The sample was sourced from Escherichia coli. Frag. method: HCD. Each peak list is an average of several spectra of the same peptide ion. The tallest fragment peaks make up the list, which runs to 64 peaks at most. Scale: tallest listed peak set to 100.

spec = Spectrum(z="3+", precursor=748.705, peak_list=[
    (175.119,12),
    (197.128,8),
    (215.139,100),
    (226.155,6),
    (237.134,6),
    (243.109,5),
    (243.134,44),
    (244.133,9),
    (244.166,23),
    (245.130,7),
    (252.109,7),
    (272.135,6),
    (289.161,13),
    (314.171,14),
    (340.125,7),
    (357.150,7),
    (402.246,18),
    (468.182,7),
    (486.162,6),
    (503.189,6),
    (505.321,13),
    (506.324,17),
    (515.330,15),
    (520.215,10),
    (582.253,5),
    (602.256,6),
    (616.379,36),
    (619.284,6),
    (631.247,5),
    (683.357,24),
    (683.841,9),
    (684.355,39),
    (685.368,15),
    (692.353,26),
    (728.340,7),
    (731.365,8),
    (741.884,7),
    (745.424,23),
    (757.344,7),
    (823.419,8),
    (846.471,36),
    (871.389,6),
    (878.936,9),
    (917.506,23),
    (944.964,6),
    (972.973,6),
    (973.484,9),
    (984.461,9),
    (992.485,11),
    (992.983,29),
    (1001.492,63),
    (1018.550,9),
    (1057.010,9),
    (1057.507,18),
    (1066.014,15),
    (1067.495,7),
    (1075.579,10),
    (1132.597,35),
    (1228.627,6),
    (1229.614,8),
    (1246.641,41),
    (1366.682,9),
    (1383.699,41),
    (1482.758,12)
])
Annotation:
y1 +R 175.119
y2 +N 289.161
y3 +I 402.246
y4 +L 515.330
y5 +T 616.379
y6 +E 745.424
y7 +T 846.471
y8 +A 917.506
y9 +T 1018.550
y10 +G 1075.579
y11 +G 1132.597
y12 +N 1246.641
y13 +H 1383.699
y13++ 692.353
y14 +V 1482.758
y14++ 741.884
y15++ +Y 823.419
y18++ +GNQ 972.973
y19++ +G 1001.492
y20++ +E 1066.014
b2 +LE 243.134
y2-NH3 272.135
y12-H2O 1228.627
y12-NH3 1229.614
y13-NH3 1366.682
y13-NH3++ 683.841
y16-NH3++ 878.936
y19-H2O++ 992.485
y19-NH3++ 992.983
y20-H2O++ 1057.010
y20-NH3++ 1057.507
b6-NH3 582.253
a2 215.139
int(VH) 237.134
int(NQ) 243.109
int(HN) 252.109
int(GGNQ) 357.150
b2 iso1 244.133
y18++ iso1 973.484
Ranking:
1. LEGGNQYVHNGGTATETLINR | very strong
Modifications: none | Share of listed intensity explained: 74% | Bonds covered: 18 of 20